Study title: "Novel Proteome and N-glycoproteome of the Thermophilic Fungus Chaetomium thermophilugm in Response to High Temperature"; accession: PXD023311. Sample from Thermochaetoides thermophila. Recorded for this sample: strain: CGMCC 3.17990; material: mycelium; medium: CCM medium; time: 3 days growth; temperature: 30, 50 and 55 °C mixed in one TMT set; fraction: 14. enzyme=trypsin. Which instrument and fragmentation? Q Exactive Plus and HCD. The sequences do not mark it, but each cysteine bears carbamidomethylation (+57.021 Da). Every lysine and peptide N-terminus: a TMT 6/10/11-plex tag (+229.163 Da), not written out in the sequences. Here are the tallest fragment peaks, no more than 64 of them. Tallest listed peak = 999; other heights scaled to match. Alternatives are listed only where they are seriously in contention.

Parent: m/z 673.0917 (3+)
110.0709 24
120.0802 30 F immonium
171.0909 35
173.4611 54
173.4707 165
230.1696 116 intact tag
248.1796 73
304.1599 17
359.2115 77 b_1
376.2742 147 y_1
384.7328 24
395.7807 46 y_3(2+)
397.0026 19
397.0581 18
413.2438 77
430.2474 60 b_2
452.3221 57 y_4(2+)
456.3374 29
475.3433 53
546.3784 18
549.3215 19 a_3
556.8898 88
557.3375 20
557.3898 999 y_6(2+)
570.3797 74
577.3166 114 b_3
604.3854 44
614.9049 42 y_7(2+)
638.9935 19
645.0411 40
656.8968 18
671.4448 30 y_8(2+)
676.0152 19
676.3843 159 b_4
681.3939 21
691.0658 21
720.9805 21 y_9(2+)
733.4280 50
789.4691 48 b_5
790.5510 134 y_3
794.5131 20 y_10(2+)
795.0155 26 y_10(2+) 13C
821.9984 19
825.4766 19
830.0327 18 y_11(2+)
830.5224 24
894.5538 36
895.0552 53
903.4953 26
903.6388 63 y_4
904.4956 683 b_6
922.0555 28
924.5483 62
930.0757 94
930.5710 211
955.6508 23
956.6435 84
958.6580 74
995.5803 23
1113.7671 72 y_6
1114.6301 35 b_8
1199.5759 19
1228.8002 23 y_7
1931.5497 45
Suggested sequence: EAFVIDPLIGKK
Probability correct: 99%
Chemical formula: C87[13C]12H164N17[15N]3O23 | Backbone bonds with an ion: 9 of 11 | Neutral mass: 2016.253 Da